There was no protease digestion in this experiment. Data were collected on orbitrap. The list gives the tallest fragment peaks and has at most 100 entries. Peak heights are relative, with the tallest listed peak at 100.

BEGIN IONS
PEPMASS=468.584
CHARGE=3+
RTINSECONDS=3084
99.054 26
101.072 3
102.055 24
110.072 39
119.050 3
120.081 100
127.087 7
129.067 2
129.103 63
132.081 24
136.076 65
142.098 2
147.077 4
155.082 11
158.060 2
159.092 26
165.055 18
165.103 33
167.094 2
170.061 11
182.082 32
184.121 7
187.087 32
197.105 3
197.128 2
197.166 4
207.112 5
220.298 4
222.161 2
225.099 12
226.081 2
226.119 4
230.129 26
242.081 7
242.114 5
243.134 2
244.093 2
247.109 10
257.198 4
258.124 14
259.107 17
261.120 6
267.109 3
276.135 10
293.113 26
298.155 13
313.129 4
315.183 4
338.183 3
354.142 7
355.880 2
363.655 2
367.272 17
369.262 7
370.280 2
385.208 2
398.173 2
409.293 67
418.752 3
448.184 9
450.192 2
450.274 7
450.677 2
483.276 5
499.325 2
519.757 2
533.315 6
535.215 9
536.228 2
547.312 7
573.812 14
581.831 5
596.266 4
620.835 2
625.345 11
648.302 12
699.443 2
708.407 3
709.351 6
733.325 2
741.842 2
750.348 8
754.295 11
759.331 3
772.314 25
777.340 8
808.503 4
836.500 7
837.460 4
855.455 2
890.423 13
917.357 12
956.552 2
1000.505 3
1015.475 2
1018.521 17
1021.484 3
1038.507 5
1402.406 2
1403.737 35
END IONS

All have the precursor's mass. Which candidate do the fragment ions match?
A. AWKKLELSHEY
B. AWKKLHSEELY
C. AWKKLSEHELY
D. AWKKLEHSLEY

Answer: A

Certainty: very high
Fragment ions:
  136.076 immonium Y
  110.072 immonium H
  1403.737 parent
  182.082 y1
  159.092 immonium W
  293.113 y2-H2O
  230.129 a2
  102.055 immonium E
  1018.521 y8
  259.107 y4-H2O^2
  258.124 b2
  573.812 y9^2
  890.423 y7
  648.302 y5
  448.184 y3
  535.215 y4
  777.340 y6
  547.312 b9^2
  354.142 SHE internal
  759.331 y6-H2O
  338.183 LSH internal
  1000.505 y8-H2O
  370.280 KKL internal
  956.552 b8
  499.325 KKLE internal